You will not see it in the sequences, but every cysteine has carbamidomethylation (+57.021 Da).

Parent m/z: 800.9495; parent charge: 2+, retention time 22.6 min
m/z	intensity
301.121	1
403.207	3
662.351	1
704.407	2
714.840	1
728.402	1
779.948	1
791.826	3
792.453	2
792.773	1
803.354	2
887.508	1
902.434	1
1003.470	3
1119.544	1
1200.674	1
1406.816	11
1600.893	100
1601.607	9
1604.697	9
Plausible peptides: {"PPHAPLTPSQITTIK": "60%", "another sequence or form": "40%"}
Annotation:
| m/z | ion |
|---|---|
| 887.508 | y8 |
| 1406.816 | y13 |
| 403.207 | b4 |
| 662.351 | b13-H2O 2+ |
| 792.453 | precursor-NH3 2+ |

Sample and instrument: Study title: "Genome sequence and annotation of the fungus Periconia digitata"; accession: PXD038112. Sampled organism(s): Periconia digitata. Proteolysis: trypsin. Recorded on timsTOF Pro.